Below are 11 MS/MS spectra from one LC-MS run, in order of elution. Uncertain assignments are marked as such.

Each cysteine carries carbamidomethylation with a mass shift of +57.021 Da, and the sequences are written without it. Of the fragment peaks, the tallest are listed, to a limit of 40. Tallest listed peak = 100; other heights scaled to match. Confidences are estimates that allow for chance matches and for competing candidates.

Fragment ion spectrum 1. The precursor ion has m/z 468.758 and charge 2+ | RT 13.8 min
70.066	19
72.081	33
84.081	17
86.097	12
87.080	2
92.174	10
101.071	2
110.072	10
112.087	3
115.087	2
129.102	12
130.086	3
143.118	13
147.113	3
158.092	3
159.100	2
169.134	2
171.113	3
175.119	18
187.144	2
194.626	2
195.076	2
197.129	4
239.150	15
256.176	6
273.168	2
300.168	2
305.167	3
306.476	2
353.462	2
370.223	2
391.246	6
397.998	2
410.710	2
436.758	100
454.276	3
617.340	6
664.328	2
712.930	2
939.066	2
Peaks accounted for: no ion series assigned
Peptide: unassigned

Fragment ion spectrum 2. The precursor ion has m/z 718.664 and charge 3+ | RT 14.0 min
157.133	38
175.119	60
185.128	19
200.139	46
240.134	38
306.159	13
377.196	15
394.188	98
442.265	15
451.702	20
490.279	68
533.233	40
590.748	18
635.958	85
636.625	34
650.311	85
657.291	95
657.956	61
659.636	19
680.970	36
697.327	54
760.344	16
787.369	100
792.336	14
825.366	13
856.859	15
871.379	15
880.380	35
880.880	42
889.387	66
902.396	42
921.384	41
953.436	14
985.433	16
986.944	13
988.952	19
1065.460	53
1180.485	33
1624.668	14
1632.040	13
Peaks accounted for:
y1 +R	175.119
y2 +M	306.159
y3 +A	377.196
y4 +L	490.279
y5 +C	650.311
y6 +H	787.369
y6^2+	394.188
y7 +D	902.396
y7^2+	451.702
y8 +Y	1065.460
y8^2+	533.233
y9 +D	1180.485
y9^2+	590.748
y12^2+ +M(ox)QK	792.336
y13^2+ +E	856.859
y14^2+ +E	921.384
y15^2+ +K	985.433
y15^3+	657.291
y16^3+ +A	680.970
b2 +IA	185.128
b4 +KE	442.265
y12-CH4SO^2+	760.344
y14-CH4SO^2+	889.387
y15-CH4SO^2+	953.436
b14-NH3^2+	880.880
a2	157.133
parent-CH4SO^3+	697.327
AK internal	200.139
Peptide: IAKEEM(ox)QKDYDHCLAMR
Confidence: 99%
Elemental formula: C89H144N26O30S3 | Calculated mass: 2152.9704 Da

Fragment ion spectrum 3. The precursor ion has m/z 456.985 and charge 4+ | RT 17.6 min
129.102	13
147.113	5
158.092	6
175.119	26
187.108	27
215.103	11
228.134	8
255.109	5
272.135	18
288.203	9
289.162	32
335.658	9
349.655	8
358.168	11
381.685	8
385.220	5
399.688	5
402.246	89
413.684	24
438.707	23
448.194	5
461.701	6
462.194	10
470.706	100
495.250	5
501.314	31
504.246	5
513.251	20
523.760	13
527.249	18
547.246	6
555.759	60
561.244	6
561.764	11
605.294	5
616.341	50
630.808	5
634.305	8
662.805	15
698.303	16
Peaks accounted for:
y1 +R	175.119
y2 +N	289.162
y3 +L	402.246
y4 +V	501.314
y5 +D	616.341
b5	561.244
b6 +H	698.303
b6^2+	349.655
b7^2+ +Q	413.684
b8^2+ +N	470.706
b9^2+ +I	527.249
b10^2+ +G	555.759
b11^2+ +V	605.294
b12^2+ +D	662.805
y1-NH3	158.092
y2-NH3	272.135
y3-NH3	385.220
b6-CH4SO	634.305
b8-H2O^2+	461.701
b8-NH3^2+	462.194
b10-NH3^2+	547.246
VD-CO internal	187.108
VD internal	215.103
NI internal	228.134
Peptide: GREM(ox)AHQNIGVDVLNR
Confidence: 99%
Elemental formula: C74H125N27O25S | Calculated mass: 1823.9061 Da

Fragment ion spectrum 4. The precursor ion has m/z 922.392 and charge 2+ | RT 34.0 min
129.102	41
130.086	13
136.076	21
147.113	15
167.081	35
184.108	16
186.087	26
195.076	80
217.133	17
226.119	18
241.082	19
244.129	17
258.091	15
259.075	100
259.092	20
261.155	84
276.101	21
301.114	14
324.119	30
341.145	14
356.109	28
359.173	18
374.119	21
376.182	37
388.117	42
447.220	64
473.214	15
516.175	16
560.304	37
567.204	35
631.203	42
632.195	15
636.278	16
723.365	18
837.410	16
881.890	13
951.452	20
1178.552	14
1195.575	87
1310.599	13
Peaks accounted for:
y1 +K	147.113
y2 +N	261.155
y3 +D	376.182
y4 +A	447.220
y5 +L	560.304
y6 +Y	723.365
y7 +N	837.410
y8 +N	951.452
y10 +PF	1195.575
y11 +D	1310.599
b2 +QM(ox)	276.101
y1-H2O	129.102
y1-NH3	130.086
y2-NH3	244.129
y10-NH3	1178.552
b2-H2O	258.091
b2-NH3	259.075
b3-CH4SO	341.145
b3-NH3	388.117
b4-H2O	516.175
b5-H2O	631.203
EE-H2O internal	241.082
EE internal	259.092
ADN internal	301.114
EED-H2O internal	356.109
PFN internal	359.173
EED internal	374.119
PFNN internal	473.214
PFNNY internal	636.278
imm(Y)	136.076
Peptide: QM(ox)EEDPFNNYLADNK
Confidence: 99%
Elemental formula: C78H114N20O30S | Calculated mass: 1842.7730 Da

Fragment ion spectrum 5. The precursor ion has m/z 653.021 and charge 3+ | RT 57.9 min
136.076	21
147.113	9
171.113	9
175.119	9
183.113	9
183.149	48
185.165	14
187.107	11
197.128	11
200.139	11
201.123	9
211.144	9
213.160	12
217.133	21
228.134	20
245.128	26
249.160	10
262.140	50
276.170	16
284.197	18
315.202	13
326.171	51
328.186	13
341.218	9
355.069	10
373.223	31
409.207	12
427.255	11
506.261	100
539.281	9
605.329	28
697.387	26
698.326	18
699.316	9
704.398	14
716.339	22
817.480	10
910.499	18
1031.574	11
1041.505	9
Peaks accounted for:
y2 +KD	262.140
y3 +F	409.207
y4 +P	506.261
y5 +V	605.329
y6 +V	704.398
y7 +L	817.480
y9 +DV	1031.574
b2 +QV	228.134
b3 +I	341.218
b6 +NTC	716.339
b9 +PID	1041.505
b5-NH3	539.281
b6-H2O	698.326
b6-NH3	699.316
a2	200.139
PI-CO internal	183.149
VI-CO internal	185.165
VP internal	197.128
PI internal	211.144
VI internal	213.160
PF-CO internal	217.133
PF internal	245.128
FK internal	276.170
PID internal	326.171
IDV internal	328.186
PFK internal	373.223
DVLV internal	427.255
Peptide: QVINTCPIDVLVVPFKD
Confidence: 99%
Elemental formula: C89H145N21O26S | Calculated mass: 1956.0390 Da

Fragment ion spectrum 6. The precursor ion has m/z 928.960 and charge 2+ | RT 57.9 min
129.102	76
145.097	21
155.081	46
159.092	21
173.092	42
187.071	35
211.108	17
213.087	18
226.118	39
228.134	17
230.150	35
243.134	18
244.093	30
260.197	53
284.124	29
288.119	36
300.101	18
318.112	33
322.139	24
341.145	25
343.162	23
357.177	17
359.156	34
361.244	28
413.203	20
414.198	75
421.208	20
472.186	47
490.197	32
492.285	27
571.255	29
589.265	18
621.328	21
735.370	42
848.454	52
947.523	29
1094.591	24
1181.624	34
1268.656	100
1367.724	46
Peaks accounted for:
y2 +KL	260.197
y3 +T	361.244
y4 +M	492.285
y5 +E	621.328
y6 +N	735.370
y7 +L	848.454
y8 +V	947.523
y9 +F	1094.591
y10 +S	1181.624
y11 +S	1268.656
y12 +V	1367.724
b2 +AT	173.092
b4 +EG	359.156
b5 +M	490.197
b6 +V	589.265
b2-H2O	155.081
b3-H2O	284.124
b4-H2O	341.145
b5-H2O	472.186
b6-H2O	571.255
a2	145.097
EG internal	187.071
LN internal	228.134
TK internal	230.150
NE internal	244.093
TEG internal	288.119
EGM-H2O internal	300.101
EGM internal	318.112
SSF internal	322.139
LNE internal	357.177
VSSF internal	421.208
Peptide: ATEGMVSSFVLNEMTKL
Confidence: 99%
Elemental formula: C80H133N19O27S2 | Calculated mass: 1855.9060 Da

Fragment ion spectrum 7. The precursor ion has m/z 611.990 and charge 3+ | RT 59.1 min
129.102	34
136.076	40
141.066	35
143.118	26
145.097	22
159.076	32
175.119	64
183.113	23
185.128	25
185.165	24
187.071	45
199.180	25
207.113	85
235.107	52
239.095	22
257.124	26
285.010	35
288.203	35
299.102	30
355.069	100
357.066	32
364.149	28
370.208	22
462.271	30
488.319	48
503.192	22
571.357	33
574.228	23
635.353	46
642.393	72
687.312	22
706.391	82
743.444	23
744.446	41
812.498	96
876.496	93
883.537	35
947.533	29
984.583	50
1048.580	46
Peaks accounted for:
y1 +R	175.119
y2 +L	288.203
y4 +SI	488.319
y5 +M(ox)	635.353
y6 +A	706.391
y8 +GL	876.496
y9 +A	947.533
y10 +T	1048.580
b2 +AD	187.071
b6	503.192
b7 +A	574.228
b8 +L	687.312
y5-CH4SO	571.357
y6-CH4SO	642.393
y8-CH4SO	812.498
y9-CH4SO	883.537
y10-CH4SO	984.583
a2	159.076
GGAA internal	257.124
Peptide: ADMGGAALVTAGLAM(ox)SILR
Confidence: 99%
Elemental formula: C77H136N22O25S2 | Calculated mass: 1832.9488 Da

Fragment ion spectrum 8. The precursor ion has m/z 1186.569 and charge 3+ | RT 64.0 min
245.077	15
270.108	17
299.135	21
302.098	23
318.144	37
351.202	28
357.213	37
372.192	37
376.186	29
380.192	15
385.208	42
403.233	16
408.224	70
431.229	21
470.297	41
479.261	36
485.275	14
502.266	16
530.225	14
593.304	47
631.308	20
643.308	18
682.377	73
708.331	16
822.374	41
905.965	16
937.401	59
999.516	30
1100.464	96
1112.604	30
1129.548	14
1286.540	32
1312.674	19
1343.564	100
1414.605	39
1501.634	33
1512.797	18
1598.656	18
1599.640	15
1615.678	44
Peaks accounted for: no ion series assigned
Peptide: none found
A peptide near this m/z would explain some peaks: LKDLPDPGYIAESLSQTINSAGWYDNDNAGFGK, 3+, precursor 1186.23. Ions: y3 351.202, b3 357.213, y4 408.224, b4 470.297, y5 479.261, y6 593.304, b6 682.377, y7 708.331, y8 822.374, y9 937.401, b9 999.516, y10 1100.464, b10 1112.604, y11 1286.540, b12 1312.674, y12 1343.564, y13 1414.605, y14 1501.634, b14 1512.797, y15 1615.678

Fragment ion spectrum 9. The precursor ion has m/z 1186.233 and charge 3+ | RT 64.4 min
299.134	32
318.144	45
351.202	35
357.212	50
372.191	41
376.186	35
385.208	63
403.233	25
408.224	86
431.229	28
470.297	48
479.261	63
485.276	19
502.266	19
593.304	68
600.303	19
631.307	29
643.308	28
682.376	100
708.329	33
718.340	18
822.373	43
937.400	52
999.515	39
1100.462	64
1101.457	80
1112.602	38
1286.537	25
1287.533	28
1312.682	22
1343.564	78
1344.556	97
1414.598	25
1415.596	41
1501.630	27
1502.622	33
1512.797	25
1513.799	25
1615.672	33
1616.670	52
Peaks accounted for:
y3 +FGK	351.202
y4 +G	408.224
y5 +A	479.261
y6 +N	593.304
y7 +D	708.329
y8 +N	822.373
y9 +D	937.400
y10 +Y	1100.462
y11 +W	1286.537
y12 +G	1343.564
y13 +A	1414.598
y14 +S	1501.630
y15 +N	1615.672
b3 +LKD	357.212
b4 +L	470.297
b6 +PD	682.376
b9 +PGY	999.515
b10 +I	1112.602
b12 +AE	1312.682
b14 +SL	1512.797
PGY internal	318.144
PGYI internal	431.229
PGYIA internal	502.266
PGYIAE internal	631.307
PDPGYI internal	643.308
y10 13C	1101.457
y11 13C	1287.533
y12 13C	1344.556
y13 13C	1415.596
y14 13C	1502.622
b14 13C	1513.799
y15 13C	1616.670
Peptide: LKDLPDPGYIAESLSQTINSAGWYDNDNAGFGK
Confidence: 99%
Elemental formula: C158H234N40O54 | Calculated mass: 3555.6794 Da

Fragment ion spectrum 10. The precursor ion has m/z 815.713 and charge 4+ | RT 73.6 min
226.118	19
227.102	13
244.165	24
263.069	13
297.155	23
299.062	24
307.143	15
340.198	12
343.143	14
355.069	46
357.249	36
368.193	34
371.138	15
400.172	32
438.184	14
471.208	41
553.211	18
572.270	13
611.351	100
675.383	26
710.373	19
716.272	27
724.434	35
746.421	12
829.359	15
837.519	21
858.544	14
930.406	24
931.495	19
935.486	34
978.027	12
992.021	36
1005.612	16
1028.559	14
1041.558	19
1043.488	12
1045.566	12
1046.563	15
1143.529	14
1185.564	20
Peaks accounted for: no ion series assigned
Peptide: no peptide assigned

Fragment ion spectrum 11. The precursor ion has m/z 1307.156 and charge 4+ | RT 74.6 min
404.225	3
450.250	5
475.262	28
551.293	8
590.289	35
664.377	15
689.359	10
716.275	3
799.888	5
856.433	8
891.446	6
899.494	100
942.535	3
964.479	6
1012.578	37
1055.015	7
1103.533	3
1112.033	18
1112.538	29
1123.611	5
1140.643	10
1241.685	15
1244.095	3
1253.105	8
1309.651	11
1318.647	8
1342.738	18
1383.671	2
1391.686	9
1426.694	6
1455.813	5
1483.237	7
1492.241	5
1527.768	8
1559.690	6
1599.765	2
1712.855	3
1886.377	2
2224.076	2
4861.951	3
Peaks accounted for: no ion series assigned
Peptide: not identified

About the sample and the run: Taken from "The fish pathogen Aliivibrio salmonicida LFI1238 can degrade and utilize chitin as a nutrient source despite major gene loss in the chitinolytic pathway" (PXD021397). The sample was prepared from Aliivibrio salmonicida LFI1238. Sample conditions: strain: LFI1238; medium: minimal medium with 1% beta-chitin as sole carbon source; time: mid-exponential phase. Cleaved with trypsin. Spectra were acquired by HCD fragmentation; the instrument was Q Exactive.